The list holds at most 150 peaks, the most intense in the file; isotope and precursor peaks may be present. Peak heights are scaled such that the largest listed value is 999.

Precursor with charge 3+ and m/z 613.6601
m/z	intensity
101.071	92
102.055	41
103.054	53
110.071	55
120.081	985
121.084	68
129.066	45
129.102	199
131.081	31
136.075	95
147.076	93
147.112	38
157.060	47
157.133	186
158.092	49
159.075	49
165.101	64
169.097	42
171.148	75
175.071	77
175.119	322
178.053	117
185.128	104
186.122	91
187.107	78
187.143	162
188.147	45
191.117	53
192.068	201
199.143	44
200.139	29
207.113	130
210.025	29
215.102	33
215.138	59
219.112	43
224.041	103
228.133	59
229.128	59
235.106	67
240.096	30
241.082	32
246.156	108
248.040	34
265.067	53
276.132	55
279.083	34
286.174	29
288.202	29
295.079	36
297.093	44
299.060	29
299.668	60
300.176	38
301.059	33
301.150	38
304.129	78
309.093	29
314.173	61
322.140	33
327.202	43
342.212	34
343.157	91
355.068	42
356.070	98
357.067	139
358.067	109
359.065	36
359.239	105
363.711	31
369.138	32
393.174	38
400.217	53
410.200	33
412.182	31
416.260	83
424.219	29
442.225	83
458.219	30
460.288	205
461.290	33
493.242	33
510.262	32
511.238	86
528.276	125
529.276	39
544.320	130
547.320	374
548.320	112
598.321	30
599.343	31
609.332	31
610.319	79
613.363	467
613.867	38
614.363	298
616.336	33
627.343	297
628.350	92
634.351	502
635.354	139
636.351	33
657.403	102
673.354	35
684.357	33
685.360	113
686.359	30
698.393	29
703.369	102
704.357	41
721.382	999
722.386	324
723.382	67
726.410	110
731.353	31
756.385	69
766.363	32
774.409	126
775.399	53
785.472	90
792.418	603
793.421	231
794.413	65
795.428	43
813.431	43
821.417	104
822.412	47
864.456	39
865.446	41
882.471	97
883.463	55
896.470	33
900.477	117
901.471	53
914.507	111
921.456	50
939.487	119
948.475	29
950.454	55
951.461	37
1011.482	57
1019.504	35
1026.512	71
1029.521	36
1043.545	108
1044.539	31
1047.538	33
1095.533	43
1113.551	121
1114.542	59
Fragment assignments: 101.071 = imm. Q | 120.081 = imm. F | 121.084 = imm. F M+1 | 131.081 = int. AS-CO | 147.076 = int. SS-CO | 157.060 = int. SS-H2O | 157.133 = int. LA-CO | 158.092 = y1-NH3 | 159.075 = int. AS | 169.097 = b2-NH3 | 171.148 = int. VV-CO | 175.071 = int. SS | 175.119 = y1 | 185.128 = int. LA | 186.122 = b2 | 187.107 = int. VS | 187.143 = int. TL-CO | 188.147 = int. TL-CO M+1 | 191.117 = int. FA-CO | 199.143 = int. VV | 200.139 = int. VQ-CO | 207.113 = int. SF-CO | 215.102 = int. DV | 215.138 = int. TL | 219.112 = int. FA | 228.133 = int. VQ | 229.128 = y2-NH3 | 235.106 = int. SF | 246.156 = y2 | 286.174 = int. VVS | 301.150 = b3 | 304.129 = int. SSF-H2O | 314.173 = b6++ | 322.140 = int. SSF | 327.202 = int. VQV | 342.212 = y3-NH3 | 359.239 = y3 | 363.711 = b7++ | 393.174 = int. SSFA | 400.217 = b4 | 442.225 = b9-NH3++ | 460.288 = y4 | 461.290 = y4 M+1 | 510.262 = b5-H2O | 528.276 = b5 | 529.276 = b5 M+1 | 547.320 = y5 | 548.320 = y5 M+1 | 609.332 = b6-H2O | 610.319 = b6-NH3 | 616.336 = y6-H2O | 627.343 = b6 | 628.350 = b6 M+1 | 634.351 = y6 | 635.354 = y6 M+1 | 636.351 = y6 M+2 | 703.369 = y7-H2O | 704.357 = y7-NH3 | 721.382 = y7 | 722.386 = y7 M+1 | 726.410 = b7 | 774.409 = y8-H2O | 775.399 = y8-NH3 | 792.418 = y8 | 793.421 = y8 M+1 | 795.428 = b8-H2O | 882.471 = b9-H2O | 900.477 = b9 | 939.487 = y9 | 1026.512 = y10 | 1047.538 = b10 | 1095.533 = y11-H2O | 1113.551 = y11
Top hit: GKDVQVVSSFASSSTLAR (prob. 99%)
Molecular formula: C78H131N23O28; Theoretical neutral mass: 1837.9534 Da; Precursor error: +2.8 ppm; Measured neutral mass: 1837.958 Da; Order not shown by the fragments: G1-K2

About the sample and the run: Digested with trypsin. The peptides were measured on Q Exactive HF.